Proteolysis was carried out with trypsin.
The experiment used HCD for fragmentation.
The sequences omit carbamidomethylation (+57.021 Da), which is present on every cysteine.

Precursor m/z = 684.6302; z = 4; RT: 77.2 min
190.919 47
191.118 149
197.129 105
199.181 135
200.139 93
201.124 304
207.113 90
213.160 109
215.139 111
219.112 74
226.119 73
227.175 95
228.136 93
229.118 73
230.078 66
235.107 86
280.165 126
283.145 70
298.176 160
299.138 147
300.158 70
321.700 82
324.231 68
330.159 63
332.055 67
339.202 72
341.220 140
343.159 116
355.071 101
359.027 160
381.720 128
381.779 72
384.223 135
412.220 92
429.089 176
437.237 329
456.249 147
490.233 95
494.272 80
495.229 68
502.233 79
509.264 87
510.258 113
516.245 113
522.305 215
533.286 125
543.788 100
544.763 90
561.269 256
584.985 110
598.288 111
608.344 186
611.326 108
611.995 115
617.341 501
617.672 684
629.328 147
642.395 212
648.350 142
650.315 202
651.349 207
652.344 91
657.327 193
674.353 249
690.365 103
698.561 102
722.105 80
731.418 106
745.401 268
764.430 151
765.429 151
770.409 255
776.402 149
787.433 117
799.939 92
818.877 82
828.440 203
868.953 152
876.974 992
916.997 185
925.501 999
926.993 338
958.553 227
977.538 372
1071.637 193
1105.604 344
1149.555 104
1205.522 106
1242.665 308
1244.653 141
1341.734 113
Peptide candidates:
1) AFDNLLIVPPGSGIVHQVNLEYLAR - 0.99
Modifications: none
Elemental formula: C126H199N33O35
Theoretical neutral mass: 2734.4806 Da
Precursor mass error: +4.0 ppm
Explained intensity: 49%
Bonds covered: 15 of 24
Annotated peaks: 191.12 = a2 | 219.11 = b2 | 299.14 = internal PGSG | 341.22 = internal NLL | 343.16 = internal DNL | 412.22 = internal PGSGI | 456.25 = internal DNLL | 490.23 = internal FDNL | 522.31 = y4 | 561.27 = b5 | 584.99 = y16+++ | 617.34 = y17+++ | 617.67 = y17+++ isotope | 651.35 = y5 | 657.33 = b6-NH3 | 674.35 = b6 | 764.43 = y6 | 770.41 = b7-NH3 | 787.43 = b7 | 799.94 = y14++ | 828.44 = y15++ | 876.97 = y16++ | 917.00 = y17-NH3++ | 925.50 = y17++ | 977.54 = y8 | 1105.60 = y9 | 1242.67 = y10 | 1341.73 = y11